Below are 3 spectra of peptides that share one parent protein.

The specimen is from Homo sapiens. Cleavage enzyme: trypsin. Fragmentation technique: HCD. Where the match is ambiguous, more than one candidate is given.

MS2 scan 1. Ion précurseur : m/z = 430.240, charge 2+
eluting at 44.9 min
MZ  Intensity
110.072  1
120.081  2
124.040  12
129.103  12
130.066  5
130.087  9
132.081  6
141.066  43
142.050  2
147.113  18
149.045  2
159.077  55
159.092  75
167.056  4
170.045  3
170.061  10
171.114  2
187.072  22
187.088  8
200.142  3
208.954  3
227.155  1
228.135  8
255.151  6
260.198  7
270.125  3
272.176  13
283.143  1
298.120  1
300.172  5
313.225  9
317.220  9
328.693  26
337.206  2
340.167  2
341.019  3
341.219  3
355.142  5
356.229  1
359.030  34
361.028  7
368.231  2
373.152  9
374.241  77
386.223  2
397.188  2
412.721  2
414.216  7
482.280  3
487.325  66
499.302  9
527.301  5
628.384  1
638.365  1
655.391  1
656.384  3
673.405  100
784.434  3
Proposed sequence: GEWLGGLK
ID confidence: near certain, 99%
Identified fragments: 673.405 is y6; 374.241 is y4; 159.092 is Imm-W; 487.325 is y5; 159.077 is a2; 328.693 is y6-NH3^2; 187.072 is b2; 147.113 is y1; 272.176 is int(WL-CO); 129.103 is y1-H2O; 317.220 is y3; 373.152 is b3; 130.087 is y1-NH3; 228.135 is int(LGG); 260.198 is y2; 414.216 is int(WLGG); 300.172 is int(WL); 355.142 is b3-H2O; 656.384 is y6-NH3; 341.219 is int(LGGL); 784.434 is y7-H2O; 337.206 is y6^2; 171.114 is int(LG); 356.229 is y4-H2O

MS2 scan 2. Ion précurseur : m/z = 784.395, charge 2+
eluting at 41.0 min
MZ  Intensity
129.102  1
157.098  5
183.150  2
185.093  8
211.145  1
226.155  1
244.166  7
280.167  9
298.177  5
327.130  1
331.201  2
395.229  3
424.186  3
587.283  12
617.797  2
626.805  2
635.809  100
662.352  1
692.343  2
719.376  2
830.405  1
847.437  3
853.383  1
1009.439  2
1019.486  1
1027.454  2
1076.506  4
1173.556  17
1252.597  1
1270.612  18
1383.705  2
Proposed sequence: SPLPPGGDQGPFSSPK
ID confidence: near certain, 99%
Identified fragments: 635.809 is y13^2; 1270.612 is y13; 1173.556 is y12; 587.283 is y12^2; 280.167 is b3-H2O; 185.093 is b2; 244.166 is y2; 298.177 is b3; 157.098 is a2; 1076.506 is y11; 847.437 is y8; 424.186 is int(PPGGD); 395.229 is b4; 719.376 is y7; 331.201 is y3; 183.150 is int(PL-CO); 1383.705 is y14; 626.805 is y13-H2O^2; 226.155 is y2-H2O; 830.405 is y8-NH3; 211.145 is int(PL); 662.352 is y6; 327.130 is int(PGGD); 1252.597 is y13-H2O; 129.102 is y1-H2O; 1019.486 is y10

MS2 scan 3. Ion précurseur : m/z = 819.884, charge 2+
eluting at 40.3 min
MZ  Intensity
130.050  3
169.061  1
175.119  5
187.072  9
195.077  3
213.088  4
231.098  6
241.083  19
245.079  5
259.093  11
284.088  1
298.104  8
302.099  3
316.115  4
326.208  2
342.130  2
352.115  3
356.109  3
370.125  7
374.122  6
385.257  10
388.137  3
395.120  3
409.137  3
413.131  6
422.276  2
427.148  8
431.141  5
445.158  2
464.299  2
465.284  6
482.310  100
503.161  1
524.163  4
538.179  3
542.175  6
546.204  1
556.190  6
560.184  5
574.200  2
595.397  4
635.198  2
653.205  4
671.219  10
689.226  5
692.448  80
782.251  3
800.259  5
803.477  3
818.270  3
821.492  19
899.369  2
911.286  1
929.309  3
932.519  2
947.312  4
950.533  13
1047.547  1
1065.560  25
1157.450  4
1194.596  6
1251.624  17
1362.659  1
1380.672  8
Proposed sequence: EEEGEDEEPLPPLR
ID confidence: near certain, 99%
Identified fragments: 482.310 is y4; 692.448 is y6; 1065.560 is y9; 821.492 is y7; 241.083 is b2-H2O; 1251.624 is y11; 950.533 is y8; 259.093 is b2; 385.257 is y3; 671.219 is b6-H2O; 187.072 is int(EG); 298.104 is int(EEG-H2O); 1380.672 is y12; 427.148 is b4-H2O; 370.125 is b3-H2O; 231.098 is a2; 374.122 is int(EDE); 465.284 is y4-NH3; 556.190 is b5-H2O; 1194.596 is y10; 245.079 is int(ED); 431.141 is int(EGED); 689.226 is b6; 800.259 is b7-H2O; 175.119 is y1; 316.115 is int(EEG); 947.312 is b8; 595.397 is y5; 1157.450 is b10; 803.477 is y7-H2O; 302.099 is int(GED); 929.309 is b8-H2O; 356.109 is int(EDE-H2O); 388.137 is b3; 818.270 is b7; 445.158 is b4; 932.519 is y8-H2O; 464.299 is y4-H2O; 574.200 is b5; 503.161 is int(EDEE); 1047.547 is y9-H2O; 284.088 is int(GED-H2O); 1362.659 is y12-H2O; 169.061 is int(EG-H2O); 546.204 is a5

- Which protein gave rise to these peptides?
  Junctophilin-4 (JPH4, Q96JJ6).

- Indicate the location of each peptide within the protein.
  GEWLGGLK (85-92), SPLPPGGDQGPFSSPK (478-493), EEEGEDEEPLPPLR (544-557).

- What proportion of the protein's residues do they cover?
  6% of the protein: 38 of 628 residues.